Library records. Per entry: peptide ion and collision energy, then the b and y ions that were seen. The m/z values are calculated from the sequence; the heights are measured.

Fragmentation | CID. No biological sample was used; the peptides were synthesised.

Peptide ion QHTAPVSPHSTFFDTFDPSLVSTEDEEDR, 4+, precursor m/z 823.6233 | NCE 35
266.125 4 b_2
268.135 2 b_5^2
290.146 22 y_2
332.133 5 y_5^2
361.185 5 b_7^2
396.654 17 y_6^2
419.188 46 y_3
438.210 19 b_4
447.178 17 y_7^2
478.241 2 b_9^2
479.902 8 b_13^3
490.694 43 y_8^2
518.244 2 b_14^3
535.262 6 b_5
540.228 42 y_9^2
548.231 66 y_4
551.927 6 b_15^3
572.281 6 b_11^2
596.770 27 y_10^2
634.331 17 b_6
639.292 25 b_17^3
640.286 11 y_11^2
663.258 194 y_5
671.643 47 b_18^3
688.812 334 y_12^2
719.349 45 b_13^2
721.363 39 b_7
738.348 99 b_20^3
746.326 22 y_13^2
771.371 999 b_21^3
792.301 270 y_6
800.382 251 b_22^3
818.416 2 b_8
886.721 35 y_23^3
893.348 209 y_7
900.921 87 b_16^2
915.421 124 b_25^3
952.095 23 y_25^3
955.474 17 b_9
958.434 608 b_17^2
958.435 608 b_26^3
975.774 34 y_26^3
980.380 582 y_8
1001.432 139 y_17^2
1001.449 139 b_27^3
1006.961 5 b_18^2
1042.506 150 b_10
1050.477 98 b_19^2
1074.966 17 y_18^2
1079.449 254 y_9
1107.019 269 b_20^2
1125.490 8 y_19^2
1143.554 8 b_11
1156.553 93 b_21^2
1192.533 55 y_10
1200.069 3 b_22^2
1237.535 2 y_21^2
1279.565 24 y_11
1286.062 3 y_22^2
1290.623 15 b_12
1329.578 2 y_23^2
1376.618 28 y_12
1437.691 6 b_13
1491.645 7 y_13
1501.670 3 b_27^2
1513.681 3 y_27^2
1552.718 3 b_14
1638.713 2 y_14

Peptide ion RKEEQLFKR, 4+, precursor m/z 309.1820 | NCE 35
143.105 59 b_2^2
150.766 17 y_3^3
152.111 10 y_2^2
175.119 411 y_1
181.768 9 b_4^3
188.460 9 y_4^3
207.627 77 b_3^2
224.454 31 b_5^3
225.645 74 y_3^2
231.147 999 y_5^3
262.149 44 b_6^3
272.148 110 b_4^2
274.161 11 y_6^3
282.187 135 y_4^2
285.203 217 b_2
303.214 549 y_2
317.175 12 y_7^3
336.177 67 b_5^2
346.216 83 y_5^2
353.870 128 b_8^3
359.873 199 y_8^3
392.719 300 b_6^2
410.737 116 y_6^2
414.246 20 b_3
450.282 184 y_3
466.253 186 b_7^2
475.259 99 y_7^2
530.301 16 b_8^2
543.289 26 b_4
563.366 30 y_4
691.425 3 y_5

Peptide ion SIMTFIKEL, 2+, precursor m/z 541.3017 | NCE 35
201.123 313 b_2
261.145 131 y_2
325.200 6 y_5^2
332.164 126 b_3
375.723 7 y_6^2
389.239 466 y_3
411.233 16 b_7^2
433.212 204 b_4
441.244 515 y_7^2
475.754 339 b_8^2
497.786 186 y_8^2
502.324 520 y_4
580.280 104 b_5
649.392 345 y_5
693.364 385 b_6
750.440 566 y_6
821.459 221 b_7
881.480 999 y_7
950.502 547 b_8
994.564 1 y_8

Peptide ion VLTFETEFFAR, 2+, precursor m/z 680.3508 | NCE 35
213.160 105 b_2
246.156 90 y_2
314.207 149 b_3
335.171 1 y_5^2
393.224 224 y_3
450.217 5 y_7^2
461.276 41 b_4
523.751 21 y_8^2
540.293 378 y_4
574.275 395 y_9^2
590.318 161 b_5
630.817 113 y_10^2
669.336 93 y_5
691.366 39 b_6
770.383 683 y_6
820.409 120 b_7
899.426 674 y_7
967.477 105 b_8
1046.494 500 y_8
1114.546 86 b_9
1147.542 999 y_9
1185.583 61 b_10
1260.626 20 y_10

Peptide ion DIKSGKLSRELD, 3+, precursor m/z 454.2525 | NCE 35
134.045 18 y_1
229.118 63 b_2
247.129 14 y_2
266.640 1 y_4^2
315.184 7 b_6^2
357.213 45 b_3
366.698 178 y_6^2
371.727 93 b_7^2
376.171 8 y_3
430.745 20 y_7^2
444.245 58 b_4
459.256 8 y_8^2
501.267 23 b_5
502.772 456 y_9^2
532.273 43 y_4
557.814 230 b_10^2
566.820 999 y_10^2
614.356 142 b_11^2
619.305 255 y_5
623.362 28 y_11^2
629.362 120 b_6
732.389 115 y_6
742.446 8 b_7
829.478 1 b_8
860.484 1 y_7
917.505 6 y_8
1004.537 14 y_9
1114.621 1 b_10

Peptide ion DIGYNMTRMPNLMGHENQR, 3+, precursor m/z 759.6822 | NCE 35
229.118 45 b_2
286.140 78 b_3
303.178 26 y_2
342.165 113 y_5^2
370.675 74 y_6^2
417.220 96 y_3
436.196 118 y_7^2
449.203 55 b_4
476.221 33 b_8^2
492.738 45 y_8^2
546.263 209 y_4
549.759 36 y_9^2
563.246 62 b_5
590.268 63 b_10^2
598.285 195 y_10^2
647.289 130 b_11^2
663.806 208 y_11^2
694.286 146 b_6
703.831 215 b_12^2
740.343 750 y_6
792.380 368 y_13^2
795.334 58 b_7
797.862 18 b_14^2
857.900 524 y_14^2
866.392 180 b_15^2
871.384 342 y_7
914.922 999 y_15^2
930.913 105 b_16^2
951.435 141 b_8
984.468 87 y_8
987.935 90 b_17^2
996.453 247 y_16^2
1051.964 152 b_18^2
1081.506 27 y_18^2
1082.476 204 b_9
1098.511 25 y_9
1179.529 43 b_10
1195.564 77 y_10
1293.571 54 b_11
1326.604 24 y_11
1406.656 46 b_12
1537.696 33 b_13
1594.717 21 b_14

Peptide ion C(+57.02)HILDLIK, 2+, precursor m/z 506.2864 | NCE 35
147.113 59 y_1
260.197 66 y_2
262.636 2 b_4^2
298.097 515 b_2
301.200 1 y_5^2
320.150 5 b_5^2
373.281 450 y_3
376.692 7 b_6^2
411.181 304 b_3
426.271 312 y_7^2
433.234 6 b_7^2
488.308 341 y_4
524.265 62 b_4
601.392 501 y_5
639.292 403 b_5
714.476 999 y_6
752.376 254 b_6
851.535 21 y_7
865.460 386 b_7

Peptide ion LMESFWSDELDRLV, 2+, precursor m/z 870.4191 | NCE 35
245.132 8 b_2
374.174 54 b_3
387.271 110 y_3
430.230 6 y_7^2
461.206 62 b_4
502.298 172 y_4
608.275 85 b_5
615.382 148 y_5
640.320 40 y_10^2
744.425 144 y_6
748.357 102 y_12^2
755.338 999 b_12^2
794.354 215 b_6
811.880 711 b_13^2
859.452 109 y_7
881.386 24 b_7
946.484 675 y_8
996.413 66 b_8
1125.456 64 b_9
1132.563 738 y_9
1238.540 81 b_10
1279.632 138 y_10
1353.567 92 b_11
1366.664 148 y_11
1495.706 110 y_12
1509.668 116 b_12
1622.752 5 b_13
1626.747 3 y_13